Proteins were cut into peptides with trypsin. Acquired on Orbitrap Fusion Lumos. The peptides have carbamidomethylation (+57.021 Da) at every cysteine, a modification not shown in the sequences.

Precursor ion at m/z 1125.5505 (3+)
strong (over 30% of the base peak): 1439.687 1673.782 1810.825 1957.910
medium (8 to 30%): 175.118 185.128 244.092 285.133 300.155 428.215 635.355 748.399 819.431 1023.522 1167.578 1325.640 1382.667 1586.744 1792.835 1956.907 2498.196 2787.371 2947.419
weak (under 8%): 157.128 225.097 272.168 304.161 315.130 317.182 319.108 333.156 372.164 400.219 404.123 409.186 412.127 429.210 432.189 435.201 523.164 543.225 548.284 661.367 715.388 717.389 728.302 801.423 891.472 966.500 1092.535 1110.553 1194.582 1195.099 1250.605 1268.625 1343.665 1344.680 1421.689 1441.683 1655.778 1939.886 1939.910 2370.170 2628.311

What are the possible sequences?
1) LADQCTGLQGFLIFHSFGGGTGSGFASLLMER, 99%

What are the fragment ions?
175.118 [y1]; 185.128 [b2]; 225.097 [int(HS)]; 244.092 [int(DQ)]; 285.133 [int(FH)]; 300.155 [b3]; 304.161 [y2]; 315.130 [int(ADQ)]; 319.108 [int(CTG)]; 333.156 [int(QGF)]; 372.164 [int(FHS)]; 400.219 [a4]; 404.123 [int(DQC)]; 428.215 [b4]; 432.189 [int(CTGL)]; 435.201 [y3]; 548.284 [y4]; 661.367 [y5]; 728.302 [b7-H2O]; 748.399 [y6]; 801.423 [y7-H2O]; 819.431 [y7]; 966.500 [y8]; 1023.522 [y9]; 1092.535 [y21++]; 1110.553 [y10]; 1167.578 [y11]; 1194.582 [y23++]; 1250.605 [y12-H2O]; 1268.625 [y12]; 1325.640 [y13]; 1343.665 [y26++]; 1382.667 [y14]; 1421.689 [y15-H2O]; 1439.687 [y15]; 1586.744 [y16]; 1655.778 [y17-H2O]; 1673.782 [y17]; 1792.835 [y18-H2O]; 1810.825 [y18]; 1939.910 [y19-H2O]; 1957.910 [y19]; 2370.170 [y23-H2O]; 2498.196 [y24-H2O]; 2787.371 [y27]; 2947.419 [y28]

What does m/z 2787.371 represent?
The signal at m/z 2787.371 is annotated y27: the last 27 residues (TGLQGFLIFHSFGGGTGSGFASLLMER), charge 1+.

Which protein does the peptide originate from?
Tubulin alpha chain (g.28695, A0A1B6G7P2, Cuerna arida), residues 125 to 156.

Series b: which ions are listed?
b2, b3 and b4.

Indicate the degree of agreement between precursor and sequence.
The calculated value is m/z 1125.5481, and the resulting error is +2.2 ppm.